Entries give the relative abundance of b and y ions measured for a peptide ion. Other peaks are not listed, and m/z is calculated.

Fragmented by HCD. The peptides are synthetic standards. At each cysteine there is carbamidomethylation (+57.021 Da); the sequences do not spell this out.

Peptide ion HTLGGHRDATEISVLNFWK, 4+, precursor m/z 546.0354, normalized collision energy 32
147.113 (I=60) <y1>
239.114 (I=200) <b2>
333.192 (I=190) <y2>
349.509 (I=30) <b10³⁺>
352.198 (I=10) <b3>
354.197 (I=20) <y5²⁺>
380.204 (I=10) <b7²⁺>
392.523 (I=130) <b11³⁺>
403.732 (I=20) <y6²⁺>
409.219 (I=10) <b4>
430.218 (I=20) <b12³⁺>
437.718 (I=30) <b8²⁺>
459.229 (I=60) <b13³⁺>
473.236 (I=50) <b9²⁺>
480.261 (I=120) <y3>
523.760 (I=120) <b10²⁺>
588.281 (I=1000) <b11²⁺>
594.303 (I=300) <y4>
603.300 (I=10) <b6>
644.823 (I=180) <b12²⁺>
688.339 (I=200) <b13²⁺>
707.388 (I=490) <y5>
737.873 (I=20) <b14²⁺>
806.456 (I=160) <y6>
893.488 (I=260) <y7>
1175.555 (I=20) <b11>

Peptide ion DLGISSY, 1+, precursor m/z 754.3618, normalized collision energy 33
182.081 (I=180) <y1>
229.118 (I=340) <b2>
269.113 (I=90) <y2>
286.140 (I=1000) <b3>
356.145 (I=60) <y3>
399.224 (I=70) <b4>
486.256 (I=50) <b5>

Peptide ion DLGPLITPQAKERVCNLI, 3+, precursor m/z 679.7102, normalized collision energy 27
132.102 (I=185) <y1>
229.118 (I=308) <b2>
245.186 (I=92) <y2>
286.140 (I=123) <b3>
383.193 (I=46) <b4>
496.277 (I=62) <b5>
664.361 (I=231) <y11²⁺>
714.885 (I=569) <y12²⁺>
771.427 (I=523) <y13²⁺>
827.969 (I=231) <y14²⁺>
839.951 (I=108) <b15²⁺>
876.495 (I=492) <y15²⁺>
896.972 (I=62) <b16²⁺>
905.006 (I=1000) <y16²⁺>
953.514 (I=46) <b17²⁺>
1327.715 (I=46) <y11>

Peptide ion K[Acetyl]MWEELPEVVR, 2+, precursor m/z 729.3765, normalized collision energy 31
175.119 (I=60) <y1>
274.187 (I=30) <y2>
302.153 (I=310) <b2>
373.256 (I=40) <y3>
488.233 (I=160) <b3>
502.298 (I=10) <y4>
599.351 (I=510) <y5>
617.275 (I=50) <b4>
712.435 (I=260) <y6>
746.318 (I=40) <b5>
841.478 (I=340) <y7>
859.402 (I=20) <b6>
970.520 (I=450) <y8>
1156.600 (I=1000) <y9>
1287.640 (I=180) <y10>

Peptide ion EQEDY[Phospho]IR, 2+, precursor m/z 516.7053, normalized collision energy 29
175.119 (I=360) <y1>
258.108 (I=100) <b2>
288.203 (I=450) <y2>
323.633 (I=10) <y4²⁺>
388.155 (I=40) <y5²⁺>
452.184 (I=20) <y6²⁺>
531.233 (I=480) <y3>
646.260 (I=1000) <y4>
775.302 (I=760) <y5>

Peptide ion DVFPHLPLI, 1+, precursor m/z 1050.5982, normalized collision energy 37
215.103 (I=510) <b2>
245.186 (I=60) <y2>
342.239 (I=220) <y3>
362.171 (I=440) <b3>
455.323 (I=100) <y4>
459.224 (I=410) <b4>
592.382 (I=20) <y5>
596.283 (I=1000) <b5>
689.434 (I=40) <y6>
709.367 (I=130) <b6>

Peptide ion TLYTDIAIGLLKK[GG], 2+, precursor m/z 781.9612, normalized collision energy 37
215.139 (I=710) <b2>
261.156 (I=370) <y1>
378.202 (I=140) <b3>
389.251 (I=1000) <y2>
479.250 (I=40) <b4>
502.335 (I=510) <y3>
594.277 (I=130) <b5>
615.419 (I=140) <y4>
672.440 (I=750) <y5>
778.398 (I=20) <b7>
785.524 (I=400) <y6>
856.561 (I=490) <y7>
969.646 (I=160) <y8>
1084.672 (I=170) <y9>
1185.720 (I=220) <y10>
1348.783 (I=150) <y11>

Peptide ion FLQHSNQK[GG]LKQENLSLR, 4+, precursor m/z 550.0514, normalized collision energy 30
175.119 (I=220) <y1>
244.663 (I=60) <y4²⁺>
261.160 (I=280) <b2>
288.203 (I=180) <y2>
364.180 (I=40) <b6²⁺>
375.235 (I=1000) <y3>
389.218 (I=40) <b3>
488.319 (I=390) <y4>
494.283 (I=210) <y8²⁺>
526.277 (I=40) <b4>
532.615 (I=50) <b12³⁺>
549.278 (I=80) <b8²⁺>
550.825 (I=490) <y9²⁺>
570.629 (I=40) <b13³⁺>
602.362 (I=280) <y5>
603.662 (I=450) <y14³⁺>
605.820 (I=60) <b9²⁺>
608.323 (I=50) <b14³⁺>
646.349 (I=260) <y15³⁺>
671.894 (I=300) <y10²⁺>
684.043 (I=700) <y16³⁺>
731.405 (I=200) <y6>
733.897 (I=40) <b11²⁺>
735.923 (I=40) <y11²⁺>
792.944 (I=80) <y12²⁺>
798.418 (I=210) <b12²⁺>
836.460 (I=340) <y13²⁺>
855.440 (I=330) <b13²⁺>
859.463 (I=280) <y7>
904.990 (I=170) <y14²⁺>
987.558 (I=100) <y8>

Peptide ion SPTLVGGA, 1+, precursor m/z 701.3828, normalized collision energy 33
185.092 (I=120) <b2>
204.098 (I=80) <y3>
286.140 (I=600) <b3>
303.166 (I=90) <y4>
399.224 (I=1000) <b4>
416.250 (I=50) <y5>
498.292 (I=420) <b5>
555.314 (I=100) <b6>

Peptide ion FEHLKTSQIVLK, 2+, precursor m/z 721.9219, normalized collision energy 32
147.113 (I=620) <y1>
260.197 (I=610) <y2>
359.265 (I=130) <y3>
414.177 (I=1000) <b3>
527.261 (I=310) <b4>
542.793 (I=290) <b9²⁺>
583.866 (I=430) <y10²⁺>
592.327 (I=90) <b10²⁺>
648.869 (I=90) <b11²⁺>
788.488 (I=350) <y7>
916.583 (I=640) <y8>
971.495 (I=110) <b8>
1029.667 (I=310) <y9>
1183.647 (I=260) <b10>